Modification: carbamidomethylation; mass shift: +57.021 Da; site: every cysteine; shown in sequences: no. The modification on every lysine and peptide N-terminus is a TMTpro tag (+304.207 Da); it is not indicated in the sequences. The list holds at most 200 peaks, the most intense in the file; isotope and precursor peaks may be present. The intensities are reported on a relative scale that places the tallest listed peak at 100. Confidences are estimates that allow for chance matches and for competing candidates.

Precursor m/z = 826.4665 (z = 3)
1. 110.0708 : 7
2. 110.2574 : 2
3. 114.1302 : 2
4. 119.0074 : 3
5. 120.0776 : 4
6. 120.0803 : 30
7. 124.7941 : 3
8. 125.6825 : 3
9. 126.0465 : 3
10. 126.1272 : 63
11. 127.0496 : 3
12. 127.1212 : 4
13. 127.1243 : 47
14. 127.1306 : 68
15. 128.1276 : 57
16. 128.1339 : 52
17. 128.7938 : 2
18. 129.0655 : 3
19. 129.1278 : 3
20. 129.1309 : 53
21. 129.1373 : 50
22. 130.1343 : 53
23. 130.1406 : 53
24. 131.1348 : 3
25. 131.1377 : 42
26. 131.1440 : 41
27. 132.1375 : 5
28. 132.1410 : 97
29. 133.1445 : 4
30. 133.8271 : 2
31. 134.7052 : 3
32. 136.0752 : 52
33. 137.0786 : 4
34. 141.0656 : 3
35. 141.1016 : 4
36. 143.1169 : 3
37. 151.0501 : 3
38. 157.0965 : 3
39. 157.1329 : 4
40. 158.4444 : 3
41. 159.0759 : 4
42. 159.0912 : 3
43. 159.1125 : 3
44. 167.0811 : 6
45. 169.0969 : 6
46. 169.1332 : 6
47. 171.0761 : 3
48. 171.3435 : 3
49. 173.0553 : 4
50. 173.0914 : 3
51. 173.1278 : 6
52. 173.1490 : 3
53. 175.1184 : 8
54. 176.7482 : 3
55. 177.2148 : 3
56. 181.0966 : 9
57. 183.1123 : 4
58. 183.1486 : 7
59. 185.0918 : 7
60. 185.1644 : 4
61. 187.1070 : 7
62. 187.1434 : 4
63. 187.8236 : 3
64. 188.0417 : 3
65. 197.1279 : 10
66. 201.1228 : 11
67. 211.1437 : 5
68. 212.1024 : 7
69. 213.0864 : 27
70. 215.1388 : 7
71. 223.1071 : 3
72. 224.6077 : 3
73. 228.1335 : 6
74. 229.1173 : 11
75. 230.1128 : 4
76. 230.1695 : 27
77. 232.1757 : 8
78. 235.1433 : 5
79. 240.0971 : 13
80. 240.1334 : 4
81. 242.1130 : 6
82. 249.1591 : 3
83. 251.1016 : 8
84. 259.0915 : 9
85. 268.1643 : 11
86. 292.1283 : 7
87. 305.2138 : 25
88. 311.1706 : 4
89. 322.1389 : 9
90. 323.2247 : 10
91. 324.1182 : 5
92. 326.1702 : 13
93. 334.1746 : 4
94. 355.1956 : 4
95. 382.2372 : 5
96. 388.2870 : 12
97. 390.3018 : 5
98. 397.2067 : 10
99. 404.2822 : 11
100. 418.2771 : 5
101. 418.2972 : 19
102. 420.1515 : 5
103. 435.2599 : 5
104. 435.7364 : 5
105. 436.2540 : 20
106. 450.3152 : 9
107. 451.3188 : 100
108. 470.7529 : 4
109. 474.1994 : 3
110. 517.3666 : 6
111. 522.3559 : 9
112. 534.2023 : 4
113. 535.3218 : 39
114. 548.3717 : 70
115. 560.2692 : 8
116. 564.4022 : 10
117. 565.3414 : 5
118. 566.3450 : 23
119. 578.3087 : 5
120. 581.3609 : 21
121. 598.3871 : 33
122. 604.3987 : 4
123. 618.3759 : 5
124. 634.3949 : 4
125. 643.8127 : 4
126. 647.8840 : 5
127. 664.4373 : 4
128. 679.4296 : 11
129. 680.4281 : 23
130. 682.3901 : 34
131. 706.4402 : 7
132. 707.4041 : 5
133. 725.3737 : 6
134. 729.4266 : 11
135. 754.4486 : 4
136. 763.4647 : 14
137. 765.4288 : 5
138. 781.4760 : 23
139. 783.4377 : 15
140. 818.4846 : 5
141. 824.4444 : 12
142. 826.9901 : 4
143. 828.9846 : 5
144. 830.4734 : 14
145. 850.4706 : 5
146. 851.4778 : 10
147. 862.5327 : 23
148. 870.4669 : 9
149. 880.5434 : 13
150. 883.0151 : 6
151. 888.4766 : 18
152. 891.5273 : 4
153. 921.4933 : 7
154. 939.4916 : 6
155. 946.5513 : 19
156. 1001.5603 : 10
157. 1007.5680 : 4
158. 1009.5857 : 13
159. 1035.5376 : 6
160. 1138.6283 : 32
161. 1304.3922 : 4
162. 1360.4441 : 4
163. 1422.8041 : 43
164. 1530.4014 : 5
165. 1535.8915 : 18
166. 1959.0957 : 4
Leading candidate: LYVTVEEPDLAITMFK (0.99)
Modifications: only the fixed ones
Elemental formula: C103[13C]14H187N19[15N]4O32S
Share of listed intensity explained: 54%
Residues the ladder does not order: P8-I12
What each peak is:
m/z 120.0803: F immonium
m/z 126.1272: reporter
m/z 127.1212: reporter
m/z 127.1243: reporter
m/z 127.1306: reporter
m/z 128.1276: reporter
m/z 128.1339: reporter
m/z 129.1278: reporter
m/z 129.1309: reporter
m/z 129.1373: reporter
m/z 130.1343: reporter
m/z 130.1406: reporter
m/z 131.1348: reporter
m/z 131.1377: reporter
m/z 131.1440: reporter
m/z 132.1375: reporter
m/z 132.1410: reporter
m/z 133.1445: reporter
m/z 136.0752: Y immonium
m/z 137.0786: Y immonium iso1
m/z 305.2138: tag ion
m/z 326.1702: PDL internal
m/z 390.3018: a(1)
m/z 397.2067: PDLA internal
m/z 418.2972: b(1)
m/z 451.3188: y(1)
m/z 581.3609: b(2)
m/z 598.3871: y(2)
m/z 680.4281: b(3)
m/z 729.4266: y(3)
m/z 763.4647: b(4)-H2O
m/z 781.4760: b(4)
m/z 830.4734: y(4)
m/z 862.5327: b(5)-H2O
m/z 880.5434: b(5)
m/z 1009.5857: b(6)
m/z 1138.6283: b(7)

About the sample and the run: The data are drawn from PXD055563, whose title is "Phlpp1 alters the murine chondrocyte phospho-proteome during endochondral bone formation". The sample was sourced from Mus musculus. The sample: material: chondrocytes; extract: total protein (unenriched); fraction: 10. Enzyme used for proteolysis: trypsin. The spectra were recorded on Orbitrap Fusion Lumos.